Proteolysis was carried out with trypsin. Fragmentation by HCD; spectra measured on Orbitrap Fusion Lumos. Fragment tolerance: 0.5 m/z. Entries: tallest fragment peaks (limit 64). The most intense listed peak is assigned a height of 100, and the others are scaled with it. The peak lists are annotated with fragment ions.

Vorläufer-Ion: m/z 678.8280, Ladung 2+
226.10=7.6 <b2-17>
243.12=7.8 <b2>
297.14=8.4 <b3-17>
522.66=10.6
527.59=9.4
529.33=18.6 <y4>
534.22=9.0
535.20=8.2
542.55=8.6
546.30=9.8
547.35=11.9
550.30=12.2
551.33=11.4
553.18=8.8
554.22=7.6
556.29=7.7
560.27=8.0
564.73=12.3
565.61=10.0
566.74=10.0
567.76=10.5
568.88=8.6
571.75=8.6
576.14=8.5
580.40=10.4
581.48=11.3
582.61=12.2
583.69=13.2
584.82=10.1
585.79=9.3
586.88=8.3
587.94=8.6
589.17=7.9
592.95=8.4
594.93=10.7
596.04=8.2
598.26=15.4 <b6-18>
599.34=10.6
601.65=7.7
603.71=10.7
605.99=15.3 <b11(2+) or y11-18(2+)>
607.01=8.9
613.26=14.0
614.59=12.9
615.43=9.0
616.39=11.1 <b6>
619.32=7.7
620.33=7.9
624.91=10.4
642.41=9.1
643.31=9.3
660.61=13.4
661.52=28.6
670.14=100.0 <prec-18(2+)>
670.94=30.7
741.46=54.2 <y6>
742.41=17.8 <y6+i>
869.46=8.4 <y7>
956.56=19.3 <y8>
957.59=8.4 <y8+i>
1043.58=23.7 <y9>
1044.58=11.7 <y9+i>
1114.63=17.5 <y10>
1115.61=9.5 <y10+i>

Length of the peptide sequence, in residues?
It has 12 residues.

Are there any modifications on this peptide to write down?
Negative.

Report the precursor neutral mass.
It comes to 1355.641 Da, via (m/z − 1.00728) × 2.

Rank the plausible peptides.
QNASSQPDRPEK
Confidence: 0.99
Not ruled out: none close

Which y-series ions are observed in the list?
y4, y6, y7, y8, y9 and y10.

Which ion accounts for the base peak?
Ion: prec-18(2+). m/z: 670.14. Corresponds to the whole peptide after loss of water.